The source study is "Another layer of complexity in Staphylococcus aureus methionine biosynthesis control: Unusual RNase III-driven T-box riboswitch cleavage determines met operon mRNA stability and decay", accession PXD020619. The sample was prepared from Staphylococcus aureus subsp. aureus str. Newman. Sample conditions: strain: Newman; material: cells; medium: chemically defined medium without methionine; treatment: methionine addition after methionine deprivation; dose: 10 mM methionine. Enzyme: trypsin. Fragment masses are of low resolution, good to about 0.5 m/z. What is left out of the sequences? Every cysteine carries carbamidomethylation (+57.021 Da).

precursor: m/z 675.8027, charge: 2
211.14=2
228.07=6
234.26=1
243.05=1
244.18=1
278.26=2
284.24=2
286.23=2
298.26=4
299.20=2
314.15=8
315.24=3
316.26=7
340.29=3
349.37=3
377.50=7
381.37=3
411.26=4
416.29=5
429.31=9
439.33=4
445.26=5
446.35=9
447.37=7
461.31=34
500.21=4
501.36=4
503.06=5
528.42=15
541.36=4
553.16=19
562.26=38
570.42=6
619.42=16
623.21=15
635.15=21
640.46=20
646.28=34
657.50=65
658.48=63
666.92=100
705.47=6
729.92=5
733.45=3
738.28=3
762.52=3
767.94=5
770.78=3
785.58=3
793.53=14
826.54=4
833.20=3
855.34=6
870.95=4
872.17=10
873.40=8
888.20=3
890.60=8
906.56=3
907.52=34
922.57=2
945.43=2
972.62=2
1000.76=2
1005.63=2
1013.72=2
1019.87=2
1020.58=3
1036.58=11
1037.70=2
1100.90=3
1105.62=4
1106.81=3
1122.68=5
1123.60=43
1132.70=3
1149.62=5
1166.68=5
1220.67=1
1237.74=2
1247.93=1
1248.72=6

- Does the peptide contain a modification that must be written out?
  Yes - oxidation on M6 and a heavy SILAC label on R11.

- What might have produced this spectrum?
  INSENM[Oxidation]GQFER[Label:13C(6)15N(4)], probability 0.99

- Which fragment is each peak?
  y2 +ER[Label:13C(6)15N(4)] (314.15) | y3 +F (461.31) | y5 +GQ (646.28) | y6 +M[Oxidation] (793.53) | y7 +N (907.52) | y8 +E (1036.58) | y9 +S (1123.60) | y9^2 (562.26) | y10^2 +N (619.42) | b6 (705.47) | b7 +G (762.52) | b10 +QFE (1166.68) | y9-H2O (1105.62) | b3-NH3 (298.26) | b5-NH3 (541.36) | b9-NH3 (1020.58) | b10-NH3 (1149.62) | a4 (416.29) | precursor-H2O^2 (666.92) | y9-H2O 13C (1106.81)